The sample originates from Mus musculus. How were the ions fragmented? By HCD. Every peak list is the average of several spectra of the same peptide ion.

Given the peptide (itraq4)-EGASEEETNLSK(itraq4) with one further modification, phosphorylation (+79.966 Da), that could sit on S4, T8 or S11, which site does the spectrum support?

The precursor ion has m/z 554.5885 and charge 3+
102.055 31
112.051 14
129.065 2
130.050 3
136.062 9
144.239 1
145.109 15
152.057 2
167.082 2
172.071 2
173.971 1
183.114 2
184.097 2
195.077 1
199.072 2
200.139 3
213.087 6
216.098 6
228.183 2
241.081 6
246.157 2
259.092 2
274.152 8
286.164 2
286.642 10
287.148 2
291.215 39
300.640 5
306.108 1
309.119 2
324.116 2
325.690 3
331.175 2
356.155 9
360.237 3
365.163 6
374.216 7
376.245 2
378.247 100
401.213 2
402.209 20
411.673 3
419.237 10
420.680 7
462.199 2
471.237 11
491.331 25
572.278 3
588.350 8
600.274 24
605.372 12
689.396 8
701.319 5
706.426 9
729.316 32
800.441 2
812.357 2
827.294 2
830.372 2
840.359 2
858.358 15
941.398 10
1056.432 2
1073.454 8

Checked against y_5 at 706.426 and b_6 at 827.294: S4 fits, no fit for T8. Localization to S4 is in line with y_2 at 378.247, y_3 at 491.331 and y_4 at 605.372; localization to S11 is not. It sits on S4: (itraq4)-EGAS(ph)EEETNLSK(itraq4).

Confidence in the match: confident
Peak annotations:
- y_2, 378.247
- y_1, 291.215
- b_6-H3PO4, 729.316
- imm E, 102.055
- y_3, 491.331
- b_5-H3PO4, 600.274
- b_3, 402.209
- b_7-H3PO4, 858.358
- whole tag, 145.109
- y_4, 605.372
- b_4-H3PO4, 471.237
- y_5, 706.426
- b_9-H3PO4, 1073.454
- y_4-NH3, 588.350
- y_5-NH3, 689.396
- b_1, 274.152
- a_3, 374.216
- internal TN, 216.098
- internal EE-H2O, 241.081
- y_2-H2O, 360.237
- b_6, 827.294
- b_2, 331.175
- a_1, 246.157
- internal EE, 259.092
- internal GA, 129.065